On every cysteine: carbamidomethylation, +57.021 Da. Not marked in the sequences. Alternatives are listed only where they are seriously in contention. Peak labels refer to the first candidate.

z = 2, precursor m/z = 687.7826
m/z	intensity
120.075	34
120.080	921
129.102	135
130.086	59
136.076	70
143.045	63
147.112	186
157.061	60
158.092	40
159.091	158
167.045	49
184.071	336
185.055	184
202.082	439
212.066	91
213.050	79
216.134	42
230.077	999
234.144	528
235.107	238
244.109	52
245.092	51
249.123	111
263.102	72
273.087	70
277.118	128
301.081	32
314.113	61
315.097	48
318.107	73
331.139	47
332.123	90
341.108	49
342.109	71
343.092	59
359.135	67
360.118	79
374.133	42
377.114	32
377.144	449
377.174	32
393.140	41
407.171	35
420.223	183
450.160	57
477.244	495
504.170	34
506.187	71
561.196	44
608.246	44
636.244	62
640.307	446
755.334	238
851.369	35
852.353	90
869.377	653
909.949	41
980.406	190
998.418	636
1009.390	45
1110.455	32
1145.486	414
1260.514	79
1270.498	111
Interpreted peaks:
230.077  b2
120.080  imm. F
869.377  y7
998.418  y8
234.144  y2
477.244  y4
377.144  b3
640.307  y5
202.082  a2
1145.486  y9
755.334  y6
235.107  int DF-CO
980.406  y8-H2O
147.112  y1
420.223  y3
159.091  imm. W
129.102  y1-H2O
277.118  int FE
249.123  int FE-CO
212.066  b2-H2O
852.353  y7-NH3
213.050  b2-NH3
1260.514  y10
360.118  b3-NH3
263.102  int DF
506.187  b4
136.076  imm. Y
359.135  b3-H2O
130.086  y1-NH3
450.160  int NDYG
244.109  int GW
331.139  int GWS
216.134  y2-H2O
393.140  int NDY
407.171  int YGW
851.369  y7-H2O
Sequence: NDFENDYGWSK
P(correct): 99%
Other contenders: none close
Theoretical neutral mass: 1373.5524 Da
Precursor mass error: -1.3 ppm
Explained intensity: 82%
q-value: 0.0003
Observed mass: 1373.551 Da

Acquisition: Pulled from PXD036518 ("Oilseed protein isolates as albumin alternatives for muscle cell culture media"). Sample conditions: organism: Brassica napus; material: rapeseed protein isolate; extract: alkaline extraction, acid precipitation, soluble at pH 7.2, ultrafiltration 3 kDa. Enzyme used for proteolysis: trypsin. Fragment spectra were generated by HCD and measured on Orbitrap Exploris 480.